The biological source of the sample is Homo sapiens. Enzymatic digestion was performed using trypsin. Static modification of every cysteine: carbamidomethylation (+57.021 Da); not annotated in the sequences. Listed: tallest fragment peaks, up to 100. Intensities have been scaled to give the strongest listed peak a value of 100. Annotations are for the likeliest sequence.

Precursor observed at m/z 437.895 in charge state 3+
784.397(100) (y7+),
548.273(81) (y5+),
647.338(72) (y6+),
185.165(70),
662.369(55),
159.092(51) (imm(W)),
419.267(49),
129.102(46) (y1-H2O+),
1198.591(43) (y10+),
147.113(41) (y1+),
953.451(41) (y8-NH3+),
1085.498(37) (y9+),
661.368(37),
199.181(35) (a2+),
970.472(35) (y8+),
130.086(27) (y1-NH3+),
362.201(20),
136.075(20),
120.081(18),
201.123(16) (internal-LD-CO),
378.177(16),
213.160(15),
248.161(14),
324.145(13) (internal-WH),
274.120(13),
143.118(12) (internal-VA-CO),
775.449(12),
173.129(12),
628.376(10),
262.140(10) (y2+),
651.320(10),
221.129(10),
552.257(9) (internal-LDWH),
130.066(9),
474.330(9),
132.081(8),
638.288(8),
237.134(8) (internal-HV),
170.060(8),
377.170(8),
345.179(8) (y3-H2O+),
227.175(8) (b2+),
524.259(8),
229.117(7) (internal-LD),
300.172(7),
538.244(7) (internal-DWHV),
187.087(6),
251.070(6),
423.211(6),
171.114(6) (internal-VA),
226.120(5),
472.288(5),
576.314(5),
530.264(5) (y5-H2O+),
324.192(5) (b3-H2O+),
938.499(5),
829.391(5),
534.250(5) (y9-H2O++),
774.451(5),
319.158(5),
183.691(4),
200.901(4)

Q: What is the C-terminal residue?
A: That is lysine (K).

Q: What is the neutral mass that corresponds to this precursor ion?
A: Taking the proton mass 1.00728 off the m/z and then multiplying by 3 gives 1310.663 Da.

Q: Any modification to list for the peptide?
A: No, none.

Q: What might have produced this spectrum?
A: ILDWHVANTDK, probability 0.99

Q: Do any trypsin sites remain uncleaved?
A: No missed sites.

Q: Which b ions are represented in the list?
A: b2.